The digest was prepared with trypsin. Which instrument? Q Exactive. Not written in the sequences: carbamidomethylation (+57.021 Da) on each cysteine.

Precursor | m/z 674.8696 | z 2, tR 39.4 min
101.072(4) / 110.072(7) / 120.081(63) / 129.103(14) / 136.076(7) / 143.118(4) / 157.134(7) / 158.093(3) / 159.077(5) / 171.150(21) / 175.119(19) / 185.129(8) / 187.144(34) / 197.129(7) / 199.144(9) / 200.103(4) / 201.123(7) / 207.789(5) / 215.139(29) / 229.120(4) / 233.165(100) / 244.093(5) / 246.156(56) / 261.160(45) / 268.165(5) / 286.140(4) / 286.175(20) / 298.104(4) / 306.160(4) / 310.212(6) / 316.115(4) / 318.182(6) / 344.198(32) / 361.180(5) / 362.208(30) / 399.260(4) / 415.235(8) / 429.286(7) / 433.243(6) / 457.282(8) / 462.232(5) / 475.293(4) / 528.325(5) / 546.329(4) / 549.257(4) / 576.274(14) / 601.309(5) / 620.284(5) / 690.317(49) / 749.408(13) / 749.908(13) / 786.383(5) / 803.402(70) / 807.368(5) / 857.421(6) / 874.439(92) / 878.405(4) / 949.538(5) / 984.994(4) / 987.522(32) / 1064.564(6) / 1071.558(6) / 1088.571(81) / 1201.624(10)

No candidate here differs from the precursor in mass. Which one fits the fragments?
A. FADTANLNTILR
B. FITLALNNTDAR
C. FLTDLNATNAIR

B - FITLALNNTDAR.

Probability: 99%
Annotated peaks: 175.119: y_1, 246.156: y_2, 361.180: y_3, 462.232: y_4, 576.274: y_5, 690.317: y_6, 803.402: y_7, 874.439: y_8, 987.522: y_9, 1088.571: y_10, 261.160: b_2, 362.208: b_3, 475.293: b_4, 546.329: b_5, 158.093: y_1-17, 857.421: y_8-17, 344.198: b_3-18, 457.282: b_4-18, 233.165: a_2, 157.134: int(LA-28), 185.129: int(LA), 187.144: int(IT-28), 197.129: int(IT-18), 215.139: int(IT), 268.165: int(TLA-18), 286.175: int(TLA), 399.260: int(ITLA), 120.081: immonium F